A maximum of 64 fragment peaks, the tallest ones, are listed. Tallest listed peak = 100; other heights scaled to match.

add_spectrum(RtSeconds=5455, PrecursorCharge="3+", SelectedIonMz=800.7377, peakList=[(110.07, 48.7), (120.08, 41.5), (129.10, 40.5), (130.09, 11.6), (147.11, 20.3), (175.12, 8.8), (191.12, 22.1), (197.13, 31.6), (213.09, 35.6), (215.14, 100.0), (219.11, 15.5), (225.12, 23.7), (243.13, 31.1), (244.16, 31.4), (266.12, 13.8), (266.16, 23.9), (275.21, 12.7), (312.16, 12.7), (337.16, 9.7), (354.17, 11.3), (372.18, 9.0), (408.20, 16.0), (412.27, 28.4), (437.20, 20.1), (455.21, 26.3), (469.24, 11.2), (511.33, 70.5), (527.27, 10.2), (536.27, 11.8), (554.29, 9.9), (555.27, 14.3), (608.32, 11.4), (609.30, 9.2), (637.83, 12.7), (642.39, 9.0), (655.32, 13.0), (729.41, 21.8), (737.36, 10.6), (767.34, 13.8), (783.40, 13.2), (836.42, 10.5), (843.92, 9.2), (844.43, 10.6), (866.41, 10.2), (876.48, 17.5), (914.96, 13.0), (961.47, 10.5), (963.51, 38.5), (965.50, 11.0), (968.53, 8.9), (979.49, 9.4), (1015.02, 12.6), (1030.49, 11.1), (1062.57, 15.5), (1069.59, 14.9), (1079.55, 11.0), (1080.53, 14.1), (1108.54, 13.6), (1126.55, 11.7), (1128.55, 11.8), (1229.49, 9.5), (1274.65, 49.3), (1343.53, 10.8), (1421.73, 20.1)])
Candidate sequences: {"ELETVAAHQFPDVSFSMVHKK": "99%"}
Chemical formula: C108H166N28O32S | Theoretical neutral mass: 2399.1944 Da | Precursor error: -1.3 ppm | Intensity explained: 66% | Organism: Mus musculus | Order not shown by the fragments: E1-L2, T4-V5, H8-Q9, P11-D12, M17-V18
Ions assigned:
147.11	y1 +K
275.21	y2 +K
412.27	y3 +H
642.39	y5 +MV
729.41	y6 +S
876.48	y7 +F
963.51	y8 +S
1062.57	y9 +V
1274.65	y11 +PD
637.83	y11²⁺
1421.73	y12 +F
843.92	y14²⁺ +HQ
914.96	y16²⁺ +AA
1015.02	y18²⁺ +TV
1079.55	y19²⁺ +E
243.13	b2 +EL
372.18	b3 +E
979.49	b9
1126.55	b10 +F
836.42	b15²⁺
129.10	y1-H2O
130.09	y1-NH3
225.12	b2-H2O
354.17	b3-H2O
455.21	b4-H2O
554.29	b5-H2O
961.47	b9-H2O
1108.54	b10-H2O
555.27	b10-NH3²⁺
215.14	a2
213.09	internal-PD
266.12	internal-HQ
266.16	internal-HK
312.16	internal-PDV
337.16	internal-AHQ
408.20	internal-AAHQ
110.07	immonium H
120.08	immonium F

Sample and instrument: The origin of the sample is Mus musculus. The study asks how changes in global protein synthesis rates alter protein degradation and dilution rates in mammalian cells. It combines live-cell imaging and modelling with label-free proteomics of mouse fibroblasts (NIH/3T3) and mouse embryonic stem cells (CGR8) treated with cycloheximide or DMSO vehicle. Digestion of the proteins employed trypsin. Acquisition details: instrument Orbitrap Exploris 480, fragmentation HCD.